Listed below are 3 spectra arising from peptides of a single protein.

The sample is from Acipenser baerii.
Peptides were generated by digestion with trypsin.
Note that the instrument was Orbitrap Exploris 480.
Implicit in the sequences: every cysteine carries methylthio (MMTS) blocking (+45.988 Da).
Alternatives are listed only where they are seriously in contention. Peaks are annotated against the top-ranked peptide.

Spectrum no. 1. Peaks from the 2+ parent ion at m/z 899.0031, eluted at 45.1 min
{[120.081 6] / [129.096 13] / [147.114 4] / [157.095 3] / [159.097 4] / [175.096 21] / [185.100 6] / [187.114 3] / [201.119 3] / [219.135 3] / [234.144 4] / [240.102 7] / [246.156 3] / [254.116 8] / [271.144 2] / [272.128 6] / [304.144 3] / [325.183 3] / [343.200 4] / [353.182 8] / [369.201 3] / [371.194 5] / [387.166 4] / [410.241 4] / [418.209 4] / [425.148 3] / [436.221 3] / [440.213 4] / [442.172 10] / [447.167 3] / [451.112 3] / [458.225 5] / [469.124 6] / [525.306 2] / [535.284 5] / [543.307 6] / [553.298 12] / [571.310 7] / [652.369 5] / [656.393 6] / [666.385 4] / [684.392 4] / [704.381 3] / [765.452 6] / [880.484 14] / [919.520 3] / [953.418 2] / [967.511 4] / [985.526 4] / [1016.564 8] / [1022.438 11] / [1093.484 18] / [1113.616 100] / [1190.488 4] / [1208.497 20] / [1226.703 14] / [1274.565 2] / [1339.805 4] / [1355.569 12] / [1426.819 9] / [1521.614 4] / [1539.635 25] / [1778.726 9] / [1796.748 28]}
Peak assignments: 147.114 y1, 234.144 y2, 704.381 y6, 919.520 y8, 1016.564 y9, 1113.616 y10, 1226.703 y11, 1339.805 y12, 1426.819 y13, 272.128 b3, 371.194 b4, 458.225 b5, 571.310 b6, 684.392 b7, 254.116 b3-H2O, 353.182 b4-H2O, 440.213 b5-H2O, 553.298 b6-H2O, 666.385 b7-H2O, 157.095 a2, 343.200 a4, 410.241 int PPSK, 652.369 int PPSKLE
Peptide matches:
1. PSSVSLLPPSKLELDSK: 99%

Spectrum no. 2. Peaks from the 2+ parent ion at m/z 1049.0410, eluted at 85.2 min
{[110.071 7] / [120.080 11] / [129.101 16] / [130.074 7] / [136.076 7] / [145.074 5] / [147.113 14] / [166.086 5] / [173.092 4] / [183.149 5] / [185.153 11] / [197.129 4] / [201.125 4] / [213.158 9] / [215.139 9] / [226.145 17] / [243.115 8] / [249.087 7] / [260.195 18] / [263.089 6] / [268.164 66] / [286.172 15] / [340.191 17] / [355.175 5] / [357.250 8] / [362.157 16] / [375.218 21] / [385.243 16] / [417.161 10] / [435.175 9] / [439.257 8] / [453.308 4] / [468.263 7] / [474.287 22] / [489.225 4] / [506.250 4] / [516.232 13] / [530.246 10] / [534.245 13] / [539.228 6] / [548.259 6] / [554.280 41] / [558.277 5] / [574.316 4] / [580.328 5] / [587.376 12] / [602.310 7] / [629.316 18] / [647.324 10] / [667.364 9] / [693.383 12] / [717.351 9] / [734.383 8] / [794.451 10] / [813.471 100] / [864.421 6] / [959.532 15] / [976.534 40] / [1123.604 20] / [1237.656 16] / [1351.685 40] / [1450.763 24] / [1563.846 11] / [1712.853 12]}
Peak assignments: 147.113 y1, 260.195 y2, 375.218 y3, 474.287 y4, 587.376 y5, 813.471 y7, 976.534 y8, 1123.604 y9, 1237.656 y10, 1351.685 y11, 1450.763 y12, 1563.846 y13, 1712.853 y14, 173.092 b2, 286.172 b3, 385.243 b4, 534.245 b5, 647.324 b6, 129.101 y1-H2O, 268.164 b3-H2O, 516.232 b5-H2O, 629.316 b6-H2O, 357.250 a4, 506.250 a5, 197.129 int TL-H2O, 213.158 int LV, 215.139 int TL, 263.089 int CL, 362.157 int LVC, 439.257 int PEIV, 539.228 int NNFY, 554.280 int PEIVD, 667.364 int PEIVDI, 120.080 imm(F), 136.076 imm(Y)
Peptide matches:
1. ATLVCLVNNFYPEIVDIK: 99%

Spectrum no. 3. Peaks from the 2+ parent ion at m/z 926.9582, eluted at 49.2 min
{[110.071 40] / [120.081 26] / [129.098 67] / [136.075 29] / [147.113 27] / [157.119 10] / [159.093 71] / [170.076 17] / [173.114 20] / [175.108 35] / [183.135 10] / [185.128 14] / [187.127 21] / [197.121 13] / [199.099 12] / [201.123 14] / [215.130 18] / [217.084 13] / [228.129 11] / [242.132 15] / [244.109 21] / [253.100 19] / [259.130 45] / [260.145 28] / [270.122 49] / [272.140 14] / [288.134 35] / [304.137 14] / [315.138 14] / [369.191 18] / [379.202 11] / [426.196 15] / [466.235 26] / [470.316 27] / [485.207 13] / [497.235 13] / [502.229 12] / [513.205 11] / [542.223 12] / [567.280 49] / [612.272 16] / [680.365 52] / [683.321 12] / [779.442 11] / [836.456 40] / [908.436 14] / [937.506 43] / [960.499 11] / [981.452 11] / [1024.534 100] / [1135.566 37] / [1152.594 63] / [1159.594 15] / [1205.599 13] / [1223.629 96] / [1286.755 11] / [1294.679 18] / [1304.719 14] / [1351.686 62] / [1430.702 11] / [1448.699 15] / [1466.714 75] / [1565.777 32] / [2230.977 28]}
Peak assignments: 147.113 y1, 379.202 y3, 466.235 y4, 567.280 y5, 680.365 y6, 836.456 y8, 937.506 y9, 1024.534 y10, 1152.594 y11, 1223.629 y12, 1351.686 y14, 1466.714 y15, 1565.777 y16, 288.134 b2, 502.229 b4, 1135.566 y11-NH3, 1448.699 y15-H2O, 270.122 b2-H2O, 369.191 b3-H2O, 612.272 b6-H2O, 683.321 b7-H2O, 201.123 int TV, 159.093 imm(W)
Peptide matches:
1. WTVDGAAQSTGVLTSTMK: 99%

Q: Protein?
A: Ig kappa chain C region, A allele (EOD39_18197, A0A444V1B7, Acipenser ruthenus).

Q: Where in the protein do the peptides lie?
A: PSSVSLLPPSKLELDSK (1-17), ATLVCLVNNFYPEIVDIK (20-37), WTVDGAAQSTGVLTSTMK (38-55).

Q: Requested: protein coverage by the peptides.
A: Residue count: 53 covered of 107 total (50%).